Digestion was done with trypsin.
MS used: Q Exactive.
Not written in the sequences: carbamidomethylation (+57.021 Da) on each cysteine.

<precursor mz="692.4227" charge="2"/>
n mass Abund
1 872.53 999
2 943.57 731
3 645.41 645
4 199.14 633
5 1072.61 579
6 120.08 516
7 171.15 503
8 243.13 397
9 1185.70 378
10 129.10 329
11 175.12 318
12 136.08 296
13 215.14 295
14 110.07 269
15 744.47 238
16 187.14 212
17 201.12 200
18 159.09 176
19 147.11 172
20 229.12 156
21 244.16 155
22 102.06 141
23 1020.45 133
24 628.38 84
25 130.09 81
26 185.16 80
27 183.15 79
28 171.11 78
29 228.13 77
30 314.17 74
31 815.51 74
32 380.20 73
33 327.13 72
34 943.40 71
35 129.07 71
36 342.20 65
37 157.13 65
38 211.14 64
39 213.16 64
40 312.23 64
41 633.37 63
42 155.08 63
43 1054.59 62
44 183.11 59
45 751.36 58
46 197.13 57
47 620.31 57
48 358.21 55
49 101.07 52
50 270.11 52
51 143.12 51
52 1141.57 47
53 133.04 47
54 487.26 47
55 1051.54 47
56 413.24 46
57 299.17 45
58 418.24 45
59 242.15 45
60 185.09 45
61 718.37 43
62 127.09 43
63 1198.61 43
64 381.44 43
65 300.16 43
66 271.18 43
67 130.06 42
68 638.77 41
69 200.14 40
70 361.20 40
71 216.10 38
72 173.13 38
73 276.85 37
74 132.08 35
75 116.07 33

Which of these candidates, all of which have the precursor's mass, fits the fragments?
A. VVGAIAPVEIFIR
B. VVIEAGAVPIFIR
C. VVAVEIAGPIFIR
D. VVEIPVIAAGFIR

Answer B: VVIEAGAVPIFIR. b and y ions that find a matching peak: 3 for A, 10 for B, 4 for C and 4 for D.

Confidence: confident, 99%
Assigned peaks: int. AG-28 (101.07), immonium E (102.06), immonium F (120.08), int. AG (129.07), int. AV-28 (143.12), int. AV (171.11), a2 (171.15), y1 (175.12), int. PI-28 (183.15), int. VI-28 (185.16), int. VP (197.13), b2 (199.14), int. PI (211.14), int. VI (213.16), int. IE-28 (215.14), int. GAV (228.13), int. IE (243.13), y2-17 (271.18), int. AGAV (299.17), b3 (312.23), int. IEA (314.17), int. VIE (342.20), int. PIF (358.21), int. VIEA (413.24), y3-17 (418.24), y5-17 (628.38), y5 (645.41), y6 (744.47), y7 (815.51), y8 (872.53), y9 (943.57), y10-18 (1054.59), y10 (1072.61), y11 (1185.70)